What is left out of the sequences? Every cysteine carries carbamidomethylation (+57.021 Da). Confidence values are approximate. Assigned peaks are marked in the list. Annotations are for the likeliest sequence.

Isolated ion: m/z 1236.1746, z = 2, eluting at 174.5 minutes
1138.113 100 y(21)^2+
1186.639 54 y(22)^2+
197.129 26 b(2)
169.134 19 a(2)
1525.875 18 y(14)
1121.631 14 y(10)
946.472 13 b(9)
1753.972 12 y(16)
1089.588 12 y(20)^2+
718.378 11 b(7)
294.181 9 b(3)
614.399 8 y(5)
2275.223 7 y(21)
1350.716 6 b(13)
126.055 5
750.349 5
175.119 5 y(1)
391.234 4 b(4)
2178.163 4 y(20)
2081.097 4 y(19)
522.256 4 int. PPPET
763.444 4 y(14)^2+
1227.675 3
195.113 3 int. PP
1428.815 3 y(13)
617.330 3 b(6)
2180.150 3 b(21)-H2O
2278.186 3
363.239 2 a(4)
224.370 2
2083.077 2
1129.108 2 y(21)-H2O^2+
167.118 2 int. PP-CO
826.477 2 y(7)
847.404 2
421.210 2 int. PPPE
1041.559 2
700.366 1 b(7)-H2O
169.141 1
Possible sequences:
#1 VPPPPETPMPPPLPPTPDQVIVR (prob. 0.99)
Chemical formula: C115H183N27O31S | Calculated monoisotopic mass: 2470.3294 Da | Error: +2.1 ppm | From protein: Splicing factor 3A subunit 1 (SF3A1, Q15459) | Position in protein: 368-390 | Species: Homo sapiens

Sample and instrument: The material is from Homo sapiens. Sample conditions: material: cells; strain: 143B.TK- and its rho0 derivative (mixed); method: SILAC labelling, Q Exactive; silac mix: rho0 cells versus parental 143B.TK- cells. The protease here was trypsin. MS/MS fragmentation: HCD.